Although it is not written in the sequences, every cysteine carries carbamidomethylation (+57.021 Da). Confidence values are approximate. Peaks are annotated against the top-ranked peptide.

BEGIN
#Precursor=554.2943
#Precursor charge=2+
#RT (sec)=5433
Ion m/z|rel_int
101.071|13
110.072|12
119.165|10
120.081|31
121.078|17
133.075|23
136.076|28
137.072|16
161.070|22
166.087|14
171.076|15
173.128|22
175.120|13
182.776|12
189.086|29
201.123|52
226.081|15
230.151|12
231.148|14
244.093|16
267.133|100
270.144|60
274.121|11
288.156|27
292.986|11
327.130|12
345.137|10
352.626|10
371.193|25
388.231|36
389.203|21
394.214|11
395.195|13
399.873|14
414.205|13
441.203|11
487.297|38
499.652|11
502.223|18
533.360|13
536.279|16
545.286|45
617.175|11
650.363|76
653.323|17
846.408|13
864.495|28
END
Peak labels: {"y1": 175.120, "y4": 388.231, "y5": 487.297, "y6": 650.363, "y8": 864.495, "b2": 244.093, "b3": 345.137, "b2-H2O": 226.081, "b3-H2O": 327.130, "b4-NH3": 441.203, "a1": 101.071, "precursor-H2O^2": 545.286, "imm. Y": 136.076}
Sequence: QDTIYVVGGR
Confidence: almost certain, 99%
Also possible: n/a
Modified residues: none
Error: +1.8 ppm
Explained intensity: 32%
Bonds covered: 6 of 9
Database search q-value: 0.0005
Source protein: Attractin/MKLN-like beta-propeller domain-containing protein (LOC112293527, A0A2K1J9Z1)
Residues: 167-176
Species: Physcomitrium patens

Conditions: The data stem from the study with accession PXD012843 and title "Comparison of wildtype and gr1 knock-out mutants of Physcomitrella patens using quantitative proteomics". The sample analysed here came from Physcomitrium patens. Conditions of this sample: material: protonema; treatment: high light; time: 1 h; mixed genotypes: wild type background (plastid roGFP2 sensor line) and gr1 knockout. The enzyme used for digestion was trypsin. Acquisition details: instrument Q Exactive, fragmentation HCD.